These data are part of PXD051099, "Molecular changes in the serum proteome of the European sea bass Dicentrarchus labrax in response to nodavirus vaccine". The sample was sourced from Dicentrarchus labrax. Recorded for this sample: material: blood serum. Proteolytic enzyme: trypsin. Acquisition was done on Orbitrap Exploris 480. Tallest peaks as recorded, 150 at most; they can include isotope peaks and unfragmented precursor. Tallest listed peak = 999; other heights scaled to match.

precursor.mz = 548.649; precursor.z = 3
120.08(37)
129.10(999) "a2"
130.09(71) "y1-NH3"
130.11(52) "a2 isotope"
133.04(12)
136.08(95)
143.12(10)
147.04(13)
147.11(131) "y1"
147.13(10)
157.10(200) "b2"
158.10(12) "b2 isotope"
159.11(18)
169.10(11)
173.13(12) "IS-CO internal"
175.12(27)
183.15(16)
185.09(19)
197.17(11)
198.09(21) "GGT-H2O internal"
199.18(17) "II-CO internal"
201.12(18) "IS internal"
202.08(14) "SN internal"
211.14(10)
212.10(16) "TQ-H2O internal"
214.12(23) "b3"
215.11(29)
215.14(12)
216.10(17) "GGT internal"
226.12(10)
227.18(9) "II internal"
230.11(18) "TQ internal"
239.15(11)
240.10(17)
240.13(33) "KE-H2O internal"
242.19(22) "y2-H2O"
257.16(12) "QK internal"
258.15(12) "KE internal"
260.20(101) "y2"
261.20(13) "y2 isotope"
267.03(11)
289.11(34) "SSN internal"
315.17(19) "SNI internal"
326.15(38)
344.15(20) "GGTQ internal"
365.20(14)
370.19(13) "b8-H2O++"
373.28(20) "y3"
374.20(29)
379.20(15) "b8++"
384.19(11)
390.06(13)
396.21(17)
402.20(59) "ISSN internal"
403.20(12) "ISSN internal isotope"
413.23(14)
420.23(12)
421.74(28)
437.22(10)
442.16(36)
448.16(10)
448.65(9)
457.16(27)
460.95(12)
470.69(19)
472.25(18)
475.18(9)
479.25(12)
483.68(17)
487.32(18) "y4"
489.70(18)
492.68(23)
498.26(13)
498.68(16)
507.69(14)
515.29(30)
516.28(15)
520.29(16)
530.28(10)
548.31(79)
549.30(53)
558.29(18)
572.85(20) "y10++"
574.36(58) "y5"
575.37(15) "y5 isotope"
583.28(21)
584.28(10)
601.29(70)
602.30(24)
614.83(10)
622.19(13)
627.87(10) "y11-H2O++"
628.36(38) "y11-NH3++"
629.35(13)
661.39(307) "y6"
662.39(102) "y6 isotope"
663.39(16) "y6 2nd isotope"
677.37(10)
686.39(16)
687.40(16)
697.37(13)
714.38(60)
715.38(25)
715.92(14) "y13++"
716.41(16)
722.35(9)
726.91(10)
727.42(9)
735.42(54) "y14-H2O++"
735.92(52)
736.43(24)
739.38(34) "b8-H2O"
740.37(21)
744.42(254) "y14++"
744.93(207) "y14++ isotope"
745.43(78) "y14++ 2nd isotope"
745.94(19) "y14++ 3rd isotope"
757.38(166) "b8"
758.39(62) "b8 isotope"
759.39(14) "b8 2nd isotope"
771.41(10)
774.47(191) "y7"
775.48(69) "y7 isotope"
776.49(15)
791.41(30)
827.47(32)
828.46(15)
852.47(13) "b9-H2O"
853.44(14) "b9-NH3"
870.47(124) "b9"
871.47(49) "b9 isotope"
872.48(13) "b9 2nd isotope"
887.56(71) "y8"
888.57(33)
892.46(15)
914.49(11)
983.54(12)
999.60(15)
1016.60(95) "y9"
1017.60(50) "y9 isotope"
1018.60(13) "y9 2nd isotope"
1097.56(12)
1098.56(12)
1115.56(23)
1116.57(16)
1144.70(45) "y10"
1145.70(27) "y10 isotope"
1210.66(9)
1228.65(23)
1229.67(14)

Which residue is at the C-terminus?
Lysine [K].

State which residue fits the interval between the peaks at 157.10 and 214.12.
The gap is 57.02, which matches glycine (G), residue mass 57.02.

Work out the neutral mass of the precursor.
In daltons, 1642.925, from (m/z − 1.00728) × 3.

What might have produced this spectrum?
GVGGTQKEIISSNILK [secure]

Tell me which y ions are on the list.
y1, y2, y3, y4, y5, y6, y7, y8, y9, y10, y13 and y14.

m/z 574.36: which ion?
m/z 574.36, ion y5, the last 5 residues (SNILK), charge 1+.

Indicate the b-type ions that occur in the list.
b2, b3, b8 and b9.

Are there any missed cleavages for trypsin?
Yes: after K7 (1 in all).